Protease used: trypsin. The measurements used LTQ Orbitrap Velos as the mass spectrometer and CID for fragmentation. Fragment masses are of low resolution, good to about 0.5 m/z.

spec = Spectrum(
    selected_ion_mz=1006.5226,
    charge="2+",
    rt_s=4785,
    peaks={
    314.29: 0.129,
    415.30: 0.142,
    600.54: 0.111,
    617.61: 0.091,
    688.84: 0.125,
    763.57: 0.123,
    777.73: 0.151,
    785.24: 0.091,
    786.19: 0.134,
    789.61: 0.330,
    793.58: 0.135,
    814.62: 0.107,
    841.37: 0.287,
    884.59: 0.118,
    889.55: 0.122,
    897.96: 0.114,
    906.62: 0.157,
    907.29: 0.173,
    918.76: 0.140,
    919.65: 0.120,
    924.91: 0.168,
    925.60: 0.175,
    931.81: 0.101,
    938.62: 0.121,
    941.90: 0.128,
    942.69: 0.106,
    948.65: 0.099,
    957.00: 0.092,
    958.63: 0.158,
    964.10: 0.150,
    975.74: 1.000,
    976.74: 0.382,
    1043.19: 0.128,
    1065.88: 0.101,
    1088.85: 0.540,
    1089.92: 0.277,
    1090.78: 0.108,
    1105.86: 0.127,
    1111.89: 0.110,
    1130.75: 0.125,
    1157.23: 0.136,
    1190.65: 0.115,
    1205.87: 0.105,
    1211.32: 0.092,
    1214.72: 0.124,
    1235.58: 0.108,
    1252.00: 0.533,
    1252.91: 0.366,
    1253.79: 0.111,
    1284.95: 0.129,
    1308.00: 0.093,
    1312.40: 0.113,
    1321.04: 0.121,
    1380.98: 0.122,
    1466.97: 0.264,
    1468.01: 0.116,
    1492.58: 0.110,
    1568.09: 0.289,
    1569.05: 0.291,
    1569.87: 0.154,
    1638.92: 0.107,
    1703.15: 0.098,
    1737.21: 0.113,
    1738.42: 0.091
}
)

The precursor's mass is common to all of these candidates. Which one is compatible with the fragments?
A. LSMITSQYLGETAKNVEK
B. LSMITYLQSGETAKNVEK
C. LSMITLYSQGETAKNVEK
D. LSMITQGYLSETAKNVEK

Answer: A (LSMITSQYLGETAKNVEK). Matched ions (b and y): 13 for A, 11 for B, 11 for C and 9 for D.

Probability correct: 0.99
What each peak is: 314.29 (b3-H2O) | 600.54 (y5-NH3) | 617.61 (y5) | 789.61 (y7) | 841.37 (y15++) | 906.62 (b8-H2O or y16++) | 918.76 (y8) | 975.74 (y9) | 976.74 (y9 isotope) | 1088.85 (y10) | 1089.92 (y10 isotope) | 1205.87 (b11-H2O) | 1252.00 (y11) | 1252.91 (y11 isotope) | 1466.97 (y13) | 1468.01 (y13 isotope) | 1568.09 (y14) | 1569.05 (y14 isotope) | 1737.21 (b16)